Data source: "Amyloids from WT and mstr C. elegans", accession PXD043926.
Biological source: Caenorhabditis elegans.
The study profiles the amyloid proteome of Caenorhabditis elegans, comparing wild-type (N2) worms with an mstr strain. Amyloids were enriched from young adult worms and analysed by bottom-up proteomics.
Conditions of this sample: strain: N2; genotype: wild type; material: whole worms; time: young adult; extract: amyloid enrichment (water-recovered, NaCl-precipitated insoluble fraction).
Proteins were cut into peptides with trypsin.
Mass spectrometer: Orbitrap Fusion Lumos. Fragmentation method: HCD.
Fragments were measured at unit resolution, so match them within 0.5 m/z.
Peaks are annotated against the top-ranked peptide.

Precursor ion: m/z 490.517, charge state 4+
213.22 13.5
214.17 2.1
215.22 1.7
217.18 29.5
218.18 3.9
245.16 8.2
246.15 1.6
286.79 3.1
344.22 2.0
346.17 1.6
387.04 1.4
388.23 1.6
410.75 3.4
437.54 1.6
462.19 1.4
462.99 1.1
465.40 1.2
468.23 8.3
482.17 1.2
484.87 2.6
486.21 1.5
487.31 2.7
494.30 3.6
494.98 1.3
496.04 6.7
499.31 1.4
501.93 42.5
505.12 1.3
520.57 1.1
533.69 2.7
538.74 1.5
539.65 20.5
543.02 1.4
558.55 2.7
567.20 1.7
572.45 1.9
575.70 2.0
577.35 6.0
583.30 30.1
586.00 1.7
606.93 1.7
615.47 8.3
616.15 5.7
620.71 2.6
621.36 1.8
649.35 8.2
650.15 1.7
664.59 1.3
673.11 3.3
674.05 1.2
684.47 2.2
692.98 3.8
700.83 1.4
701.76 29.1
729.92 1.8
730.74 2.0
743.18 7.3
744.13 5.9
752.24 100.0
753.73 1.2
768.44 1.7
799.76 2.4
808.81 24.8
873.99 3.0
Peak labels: 213.22 b(2), 286.79 y(5)^2, 468.23 y(13)^3, 501.93 y(14)^3, 539.65 y(15)^3, 583.30 y(16)^3, 615.47 b(6) or y(11)^2, 673.11 y(12)^2, 684.47 y(6)-17, 701.76 y(13)^2 or y(6), 752.24 y(14)^2, 808.81 y(15)^2, 873.99 y(16)^2
Candidate sequences:
1) VIMITGDNKNTAEAIGRR	high
Modified residues: none | Calculated monoisotopic mass: 1958.0367 Da | Protein's organism: Caenorhabditis elegans | Order not shown by the fragments: V1-I2, D7-E13, A14-R18